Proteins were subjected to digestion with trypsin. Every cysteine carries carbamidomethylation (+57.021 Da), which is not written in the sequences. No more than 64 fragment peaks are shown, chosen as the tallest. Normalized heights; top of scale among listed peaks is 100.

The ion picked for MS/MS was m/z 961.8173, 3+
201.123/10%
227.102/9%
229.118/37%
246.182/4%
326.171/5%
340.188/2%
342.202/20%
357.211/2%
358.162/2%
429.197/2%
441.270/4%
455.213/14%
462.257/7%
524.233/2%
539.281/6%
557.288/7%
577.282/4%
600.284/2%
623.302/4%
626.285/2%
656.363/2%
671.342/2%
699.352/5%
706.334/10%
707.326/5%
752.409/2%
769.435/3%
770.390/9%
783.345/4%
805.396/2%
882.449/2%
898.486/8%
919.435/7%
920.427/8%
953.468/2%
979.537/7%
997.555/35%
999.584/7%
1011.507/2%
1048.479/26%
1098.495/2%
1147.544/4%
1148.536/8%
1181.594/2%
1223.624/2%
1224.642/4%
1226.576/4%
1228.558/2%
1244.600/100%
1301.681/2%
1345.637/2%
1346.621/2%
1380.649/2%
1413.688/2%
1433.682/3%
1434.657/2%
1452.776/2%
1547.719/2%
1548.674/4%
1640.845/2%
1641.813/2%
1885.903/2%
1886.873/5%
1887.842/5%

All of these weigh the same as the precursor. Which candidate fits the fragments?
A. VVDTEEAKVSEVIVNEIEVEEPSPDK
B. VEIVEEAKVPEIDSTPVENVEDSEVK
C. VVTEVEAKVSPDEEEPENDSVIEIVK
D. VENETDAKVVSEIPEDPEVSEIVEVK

(B)
The b and y ions that match come to 0 for A, 18 for B, 2 for C and 2 for D.

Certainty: 0.99
Peak annotations:
| m/z | ion |
|---|---|
| 201.12 | a2+ |
| 227.10 | int(PE) |
| 229.12 | b2+ |
| 246.18 | y2+ |
| 326.17 | int(VPE) |
| 340.19 | int(PEI) |
| 342.20 | b3+ |
| 357.21 | y3-H2O+ |
| 358.16 | int(VEE) |
| 429.20 | int(VEEA) |
| 441.27 | b4+ |
| 455.21 | int(PEID) |
| 462.26 | y4+ |
| 539.28 | int(PVENV) |
| 577.28 | y5+ |
| 699.35 | b6+ |
| 770.39 | b7+ |
| 805.40 | y7+ |
| 898.49 | b8+ |
| 919.44 | y8+ |
| 979.54 | b9-H2O+ |
| 997.56 | b9+ |
| 1048.48 | y9+ |
| 1147.54 | y10+ |
| 1226.58 | y11-H2O+ |
| 1244.60 | y11+ |
| 1345.64 | y12+ |
| 1547.72 | y14+ |
| 1886.87 | y17+ |